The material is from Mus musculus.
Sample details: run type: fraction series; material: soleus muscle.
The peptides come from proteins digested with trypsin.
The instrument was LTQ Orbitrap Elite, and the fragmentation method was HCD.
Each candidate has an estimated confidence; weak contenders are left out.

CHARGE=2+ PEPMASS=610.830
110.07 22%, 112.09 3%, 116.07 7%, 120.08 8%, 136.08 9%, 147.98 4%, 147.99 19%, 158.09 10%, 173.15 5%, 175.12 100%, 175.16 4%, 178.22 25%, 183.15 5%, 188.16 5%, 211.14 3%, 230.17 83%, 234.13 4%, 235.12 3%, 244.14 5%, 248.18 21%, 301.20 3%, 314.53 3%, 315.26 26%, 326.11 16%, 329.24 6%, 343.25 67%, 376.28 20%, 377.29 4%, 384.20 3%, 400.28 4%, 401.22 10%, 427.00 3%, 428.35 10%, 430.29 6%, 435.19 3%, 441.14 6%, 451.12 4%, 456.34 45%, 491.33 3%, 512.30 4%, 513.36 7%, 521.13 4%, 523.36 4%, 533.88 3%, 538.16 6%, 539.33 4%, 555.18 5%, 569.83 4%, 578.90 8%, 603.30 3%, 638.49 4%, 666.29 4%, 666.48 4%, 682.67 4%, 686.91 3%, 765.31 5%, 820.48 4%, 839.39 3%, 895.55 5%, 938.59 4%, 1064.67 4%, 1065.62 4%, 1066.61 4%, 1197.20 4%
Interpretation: (+229.16)-LLPLNDC(+47.98)R
Match confidence: 90%
PTMs: a TMT 6/10/11-plex tag on the N-terminus and trioxidation on C7
Elemental formula: C48[13C]4H90N13[15N]O17S
Share of listed intensity explained: 57%
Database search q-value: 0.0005
Measured neutral mass: 1219.645 Da
Residues the ladder does not order: P3-L4
Fragment ions: 175.12 y1; 230.17 whole tag; 343.25 b1; 456.34 b2; 315.26 a1; 326.11 y2; 428.35 a2; 158.09 y1-NH3; 441.14 y3; 538.16 y4-NH3; 555.18 y4; 765.31 y6; 183.15 internal LP-CO; 895.55 b6; 666.48 b4; 112.09 immonium R-NH3; 211.14 internal LP